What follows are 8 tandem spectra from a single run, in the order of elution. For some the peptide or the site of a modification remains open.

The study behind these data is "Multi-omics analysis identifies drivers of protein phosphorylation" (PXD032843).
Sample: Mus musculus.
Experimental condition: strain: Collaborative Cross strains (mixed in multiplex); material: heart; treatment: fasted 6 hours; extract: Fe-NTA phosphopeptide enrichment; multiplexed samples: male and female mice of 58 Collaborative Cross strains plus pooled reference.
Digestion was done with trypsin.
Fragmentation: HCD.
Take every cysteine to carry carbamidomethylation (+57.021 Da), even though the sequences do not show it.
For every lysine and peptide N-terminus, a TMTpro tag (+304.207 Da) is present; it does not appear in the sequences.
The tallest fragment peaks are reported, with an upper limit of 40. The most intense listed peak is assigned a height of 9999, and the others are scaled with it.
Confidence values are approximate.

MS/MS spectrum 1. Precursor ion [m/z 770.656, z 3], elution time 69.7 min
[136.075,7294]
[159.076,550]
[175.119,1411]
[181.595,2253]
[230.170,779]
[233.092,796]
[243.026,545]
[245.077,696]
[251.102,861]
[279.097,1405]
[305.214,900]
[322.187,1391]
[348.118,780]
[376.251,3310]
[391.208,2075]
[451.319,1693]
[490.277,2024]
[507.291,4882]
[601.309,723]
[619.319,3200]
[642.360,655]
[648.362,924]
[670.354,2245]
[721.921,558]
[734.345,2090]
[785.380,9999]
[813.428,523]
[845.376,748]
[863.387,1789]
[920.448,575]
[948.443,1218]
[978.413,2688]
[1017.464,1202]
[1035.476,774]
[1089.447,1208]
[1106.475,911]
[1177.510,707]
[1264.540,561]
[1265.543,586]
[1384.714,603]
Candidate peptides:
1. AMYDYSAQDEDEVS(+79.97)FR | 0.99
Labelled peaks:
[136.075,7294] imm Y
[159.076,550] int SA
[175.119,1411] y1
[181.595,2253] ?
[230.170,779] ?
[233.092,796] int YS-H2O
[243.026,545] ?
[245.077,696] int DE
[251.102,861] int YS
[279.097,1405] int YD
[305.214,900] whole tag
[322.187,1391] y2
[348.118,780] ?
[376.251,3310] b1
[391.208,2075] y3-H3PO4
[451.319,1693] ?
[490.277,2024] y4-H3PO4
[507.291,4882] b2
[601.309,723] ?
[619.319,3200] y5-H3PO4
[642.360,655] a3
[648.362,924] ?
[670.354,2245] b3
[721.921,558] ?
[734.345,2090] y6-H3PO4
[785.380,9999] b4
[813.428,523] ?
[845.376,748] ?
[863.387,1789] y7-H3PO4
[920.448,575] a5
[948.443,1218] b5
[978.413,2688] y8-H3PO4
[1017.464,1202] b6-H2O
[1035.476,774] b6
[1089.447,1208] ?
[1106.475,911] y9-H3PO4
[1177.510,707] y10-H3PO4
[1264.540,561] y11-H3PO4
[1265.543,586] y11-H3PO4 13C
[1384.714,603] ?

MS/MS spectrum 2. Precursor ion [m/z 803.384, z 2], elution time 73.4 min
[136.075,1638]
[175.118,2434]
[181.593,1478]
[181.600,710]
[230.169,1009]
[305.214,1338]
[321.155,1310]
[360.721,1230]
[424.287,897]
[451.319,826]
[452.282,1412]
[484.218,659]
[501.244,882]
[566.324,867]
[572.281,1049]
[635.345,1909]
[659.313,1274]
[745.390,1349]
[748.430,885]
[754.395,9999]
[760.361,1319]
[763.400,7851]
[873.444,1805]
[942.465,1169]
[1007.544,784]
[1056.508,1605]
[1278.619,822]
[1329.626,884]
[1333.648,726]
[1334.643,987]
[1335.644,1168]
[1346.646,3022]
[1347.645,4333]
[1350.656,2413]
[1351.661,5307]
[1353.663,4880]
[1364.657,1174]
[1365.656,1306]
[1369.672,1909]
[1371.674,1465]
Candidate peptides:
1. FNS(+79.97)ITSAYYR | 0.99
Labelled peaks:
[136.075,1638] imm Y
[175.118,2434] y1
[181.593,1478] ?
[181.600,710] ?
[230.169,1009] ?
[305.214,1338] whole tag
[321.155,1310] y2-NH3
[360.721,1230] ?
[424.287,897] a1
[451.319,826] ?
[452.282,1412] b1
[484.218,659] y3-NH3
[501.244,882] y3
[566.324,867] b2
[572.281,1049] y4
[635.345,1909] b3-H3PO4
[659.313,1274] y5
[745.390,1349] ?
[748.430,885] b4-H3PO4
[754.395,9999] p-H3PO4 2+
[760.361,1319] y6
[763.400,7851] ?
[873.444,1805] y7
[942.465,1169] y8-H3PO4
[1007.544,784] b7-H3PO4
[1056.508,1605] y9-H3PO4
[1278.619,822] ?
[1329.626,884] ?
[1333.648,726] ?
[1334.643,987] ?
[1335.644,1168] ?
[1346.646,3022] ?
[1347.645,4333] ?
[1350.656,2413] ?
[1351.661,5307] ?
[1353.663,4880] ?
[1364.657,1174] ?
[1365.656,1306] ?
[1369.672,1909] ?
[1371.674,1465] ?

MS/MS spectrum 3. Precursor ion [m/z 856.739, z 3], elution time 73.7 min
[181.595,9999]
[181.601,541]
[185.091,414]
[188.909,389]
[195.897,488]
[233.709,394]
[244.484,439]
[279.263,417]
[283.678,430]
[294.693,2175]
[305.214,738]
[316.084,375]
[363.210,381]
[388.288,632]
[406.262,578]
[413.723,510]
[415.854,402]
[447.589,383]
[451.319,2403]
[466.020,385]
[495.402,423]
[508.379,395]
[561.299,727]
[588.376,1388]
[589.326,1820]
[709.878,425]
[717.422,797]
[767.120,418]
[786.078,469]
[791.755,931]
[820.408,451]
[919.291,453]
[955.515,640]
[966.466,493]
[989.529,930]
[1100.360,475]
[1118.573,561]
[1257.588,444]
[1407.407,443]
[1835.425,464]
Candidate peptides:
1. TNS(+79.97)PSIS(+79.97)PSMLSNAEHK | 0.40
2. TNS(+79.97)PS(+79.97)ISPSMLSNAEHK | 0.35
3. TNS(+79.97)PSISPS(+79.97)MLSNAEHK | 0.15
The site of the modification is ambiguous.
Labelled peaks (best match):
[181.595,9999] ?
[181.601,541] ?
[185.091,414] ?
[188.909,389] ?
[195.897,488] ?
[233.709,394] ?
[244.484,439] ?
[279.263,417] ?
[283.678,430] ?
[294.693,2175] y2 2+
[305.214,738] whole tag
[316.084,375] ?
[363.210,381] ?
[388.288,632] ?
[406.262,578] b1
[413.723,510] ?
[415.854,402] ?
[447.589,383] ?
[451.319,2403] y1
[466.020,385] ?
[495.402,423] ?
[508.379,395] ?
[561.299,727] ?
[588.376,1388] y2
[589.326,1820] b3-H3PO4
[709.878,425] ?
[717.422,797] y3
[767.120,418] ?
[786.078,469] ?
[791.755,931] ?
[820.408,451] ?
[919.291,453] ?
[955.515,640] ?
[966.466,493] b6-H2O
[989.529,930] y6
[1100.360,475] ?
[1118.573,561] ?
[1257.588,444] ?
[1407.407,443] ?
[1835.425,464] ?

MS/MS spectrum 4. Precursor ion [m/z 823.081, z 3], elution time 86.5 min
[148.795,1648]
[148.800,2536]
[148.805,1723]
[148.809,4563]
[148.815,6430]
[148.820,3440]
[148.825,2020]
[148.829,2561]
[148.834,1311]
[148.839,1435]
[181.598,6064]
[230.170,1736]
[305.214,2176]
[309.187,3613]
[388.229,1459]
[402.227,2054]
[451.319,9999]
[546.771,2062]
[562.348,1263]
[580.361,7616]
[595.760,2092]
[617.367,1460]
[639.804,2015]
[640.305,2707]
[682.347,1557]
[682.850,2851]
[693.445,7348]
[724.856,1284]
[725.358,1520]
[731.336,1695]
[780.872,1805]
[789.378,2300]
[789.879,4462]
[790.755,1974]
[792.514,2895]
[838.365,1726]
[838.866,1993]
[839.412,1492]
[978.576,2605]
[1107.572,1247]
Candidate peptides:
1. RSS(+79.97)WSSDEGIGEVLEK | 0.70
2. RS(+79.97)SWSSDEGIGEVLEK | 0.25
The site of the modification is ambiguous.
Labelled peaks (best match):
[148.795,1648] ?
[148.800,2536] ?
[148.805,1723] ?
[148.809,4563] ?
[148.815,6430] ?
[148.820,3440] ?
[148.825,2020] ?
[148.829,2561] ?
[148.834,1311] ?
[148.839,1435] ?
[181.598,6064] ?
[230.170,1736] ?
[305.214,2176] whole tag
[309.187,3613] b3-H3PO4 2+
[388.229,1459] ?
[402.227,2054] b4-H3PO4 2+
[451.319,9999] y1
[546.771,2062] b7-H3PO4 2+
[562.348,1263] y2-H2O
[580.361,7616] y2
[595.760,2092] b7 2+
[617.367,1460] b3-H3PO4
[639.804,2015] b9-H3PO4 2+
[640.305,2707] b9-H3PO4 2+ 13C
[682.347,1557] ?
[682.850,2851] ?
[693.445,7348] y3
[724.856,1284] b11-H3PO4 2+
[725.358,1520] b11-H3PO4 2+ 13C
[731.336,1695] ?
[780.872,1805] ?
[789.378,2300] b12-H3PO4 2+
[789.879,4462] ?
[790.755,1974] ?
[792.514,2895] y4
[838.365,1726] b12 2+
[838.866,1993] b12 2+ 13C
[839.412,1492] ?
[978.576,2605] y6
[1107.572,1247] ?

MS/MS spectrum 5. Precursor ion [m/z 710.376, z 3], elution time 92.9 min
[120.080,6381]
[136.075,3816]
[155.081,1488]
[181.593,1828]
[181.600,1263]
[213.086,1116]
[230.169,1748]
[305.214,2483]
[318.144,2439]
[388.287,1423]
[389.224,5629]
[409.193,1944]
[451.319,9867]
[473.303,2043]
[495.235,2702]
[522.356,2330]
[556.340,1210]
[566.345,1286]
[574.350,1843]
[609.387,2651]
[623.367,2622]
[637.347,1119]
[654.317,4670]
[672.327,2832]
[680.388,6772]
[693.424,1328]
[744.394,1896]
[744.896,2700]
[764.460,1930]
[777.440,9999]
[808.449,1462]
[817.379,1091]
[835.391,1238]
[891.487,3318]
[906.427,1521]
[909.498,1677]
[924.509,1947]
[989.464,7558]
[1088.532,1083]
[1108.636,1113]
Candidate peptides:
1. S(+79.97)VTYATVVFPGGDK | 0.98
Labelled peaks:
[120.080,6381] imm F
[136.075,3816] imm Y
[155.081,1488] int PG
[181.593,1828] ?
[181.600,1263] ?
[213.086,1116] ?
[230.169,1748] ?
[305.214,2483] whole tag
[318.144,2439] ?
[388.287,1423] ?
[389.224,5629] y5 2+
[409.193,1944] ?
[451.319,9867] y1
[473.303,2043] b2-H3PO4
[495.235,2702] ?
[522.356,2330] ?
[556.340,1210] ?
[566.345,1286] y2
[574.350,1843] b3-H3PO4
[609.387,2651] ?
[623.367,2622] y3
[637.347,1119] ?
[654.317,4670] b3-H2O
[672.327,2832] b3
[680.388,6772] y4
[693.424,1328] ?
[744.394,1896] ?
[744.896,2700] ?
[764.460,1930] ?
[777.440,9999] y5
[808.449,1462] b5-H3PO4
[817.379,1091] b4-H2O
[835.391,1238] b4
[891.487,3318] ?
[906.427,1521] b5
[909.498,1677] b6-H3PO4
[924.509,1947] y6
[989.464,7558] b6-H2O
[1088.532,1083] b7-H2O
[1108.636,1113] ?

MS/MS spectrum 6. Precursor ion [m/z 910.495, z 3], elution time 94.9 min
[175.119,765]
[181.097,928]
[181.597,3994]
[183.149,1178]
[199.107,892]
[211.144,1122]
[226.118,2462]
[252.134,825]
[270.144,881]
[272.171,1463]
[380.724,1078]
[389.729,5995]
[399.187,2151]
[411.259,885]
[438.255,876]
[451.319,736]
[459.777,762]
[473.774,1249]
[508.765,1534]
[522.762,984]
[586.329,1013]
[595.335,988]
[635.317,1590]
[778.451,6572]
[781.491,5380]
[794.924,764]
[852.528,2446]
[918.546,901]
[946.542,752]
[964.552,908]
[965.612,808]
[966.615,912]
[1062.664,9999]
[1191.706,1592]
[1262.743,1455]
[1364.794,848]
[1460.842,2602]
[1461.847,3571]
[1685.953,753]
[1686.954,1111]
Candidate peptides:
1. RFST(+79.97)PAPQPTAEPLAPTVLVPR | 0.85
2. RFS(+79.97)TPAPQPTAEPLAPTVLVPR | 0.10
The site of the modification is ambiguous.
Labelled peaks (best match):
[175.119,765] y1
[181.097,928] int PT-H2O
[181.597,3994] ?
[183.149,1178] int PL-CO
[199.107,892] int PT
[211.144,1122] int PL
[226.118,2462] int PQ
[252.134,825] int PTA-H2O
[270.144,881] int PTA
[272.171,1463] y2
[380.724,1078] ?
[389.729,5995] b4-H3PO4 2+
[399.187,2151] int PTAE
[411.259,885] int PTVL
[438.255,876] b5-H3PO4 2+
[451.319,736] ?
[459.777,762] ?
[473.774,1249] b6-H3PO4 2+
[508.765,1534] ?
[522.762,984] b6 2+
[586.329,1013] b8-H3PO4 2+
[595.335,988] ?
[635.317,1590] b8 2+
[778.451,6572] b4-H3PO4
[781.491,5380] y7
[794.924,764] ?
[852.528,2446] y8
[918.546,901] ?
[946.542,752] b6-H3PO4
[964.552,908] ?
[965.612,808] y9
[966.615,912] y9 13C
[1062.664,9999] y10
[1191.706,1592] y11
[1262.743,1455] y12
[1364.794,848] ?
[1460.842,2602] y14
[1461.847,3571] y14 13C
[1685.953,753] y16
[1686.954,1111] y16 13C

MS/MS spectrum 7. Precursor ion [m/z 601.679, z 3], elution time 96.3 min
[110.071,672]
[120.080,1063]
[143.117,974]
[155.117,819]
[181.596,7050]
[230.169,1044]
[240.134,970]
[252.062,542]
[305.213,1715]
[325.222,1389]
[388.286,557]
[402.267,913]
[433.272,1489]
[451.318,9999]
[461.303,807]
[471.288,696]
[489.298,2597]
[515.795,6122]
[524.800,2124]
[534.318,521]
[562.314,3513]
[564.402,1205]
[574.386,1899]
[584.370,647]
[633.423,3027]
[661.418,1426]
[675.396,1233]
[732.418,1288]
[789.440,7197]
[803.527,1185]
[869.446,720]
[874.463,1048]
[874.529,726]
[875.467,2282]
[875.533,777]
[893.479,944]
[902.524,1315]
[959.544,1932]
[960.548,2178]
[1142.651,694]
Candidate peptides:
1. QELGGLGIS(+79.97)IK | 0.99
Labelled peaks:
[110.071,672] ?
[120.080,1063] ?
[143.117,974] ?
[155.117,819] ?
[181.596,7050] ?
[230.169,1044] ?
[240.134,970] ?
[252.062,542] ?
[305.213,1715] whole tag
[325.222,1389] ?
[388.286,557] ?
[402.267,913] y5-H3PO4 2+
[433.272,1489] b1
[451.318,9999] y1
[461.303,807] ?
[471.288,696] ?
[489.298,2597] ?
[515.795,6122] ?
[524.800,2124] ?
[534.318,521] a2
[562.314,3513] b2
[564.402,1205] y2
[574.386,1899] ?
[584.370,647] ?
[633.423,3027] y3-H3PO4
[661.418,1426] ?
[675.396,1233] b3
[732.418,1288] b4
[789.440,7197] b5
[803.527,1185] y5-H3PO4
[869.446,720] ?
[874.463,1048] ?
[874.529,726] a6
[875.467,2282] ?
[875.533,777] a6 13C
[893.479,944] ?
[902.524,1315] b6
[959.544,1932] b7
[960.548,2178] b7 13C
[1142.651,694] ?

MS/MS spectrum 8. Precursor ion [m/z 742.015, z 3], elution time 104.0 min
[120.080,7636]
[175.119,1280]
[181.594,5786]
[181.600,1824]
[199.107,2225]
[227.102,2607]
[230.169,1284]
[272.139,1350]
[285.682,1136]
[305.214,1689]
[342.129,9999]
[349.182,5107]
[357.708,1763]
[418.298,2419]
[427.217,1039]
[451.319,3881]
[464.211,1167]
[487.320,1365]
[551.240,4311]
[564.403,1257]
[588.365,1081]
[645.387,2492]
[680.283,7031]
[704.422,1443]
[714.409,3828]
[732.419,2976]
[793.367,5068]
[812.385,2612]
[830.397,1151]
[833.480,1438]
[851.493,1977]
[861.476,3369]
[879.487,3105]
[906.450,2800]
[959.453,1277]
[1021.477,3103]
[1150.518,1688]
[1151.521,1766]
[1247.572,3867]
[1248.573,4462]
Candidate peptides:
1. LS(+79.97)TGSFPEDLLESDSSR | 0.80
2. LST(+79.97)GSFPEDLLESDSSR | 0.15
The site of the modification is ambiguous.
Labelled peaks (best match):
[120.080,7636] imm F
[175.119,1280] y1
[181.594,5786] ?
[181.600,1824] ?
[199.107,2225] int PE-CO
[227.102,2607] int PE
[230.169,1284] ?
[272.139,1350] ?
[285.682,1136] ?
[305.214,1689] whole tag
[342.129,9999] int PED
[349.182,5107] y3
[357.708,1763] ?
[418.298,2419] b1
[427.217,1039] ?
[451.319,3881] ?
[464.211,1167] y4
[487.320,1365] b2-H3PO4
[551.240,4311] y5
[564.403,1257] ?
[588.365,1081] b3-H3PO4
[645.387,2492] b4-H3PO4
[680.283,7031] y6
[704.422,1443] ?
[714.409,3828] ?
[732.419,2976] b5-H3PO4
[793.367,5068] y7
[812.385,2612] b5-H2O
[830.397,1151] b5
[833.480,1438] ?
[851.493,1977] ?
[861.476,3369] ?
[879.487,3105] b6-H3PO4
[906.450,2800] y8
[959.453,1277] b6-H2O
[1021.477,3103] y9
[1150.518,1688] y10
[1151.521,1766] y10 13C
[1247.572,3867] y11
[1248.573,4462] y11 13C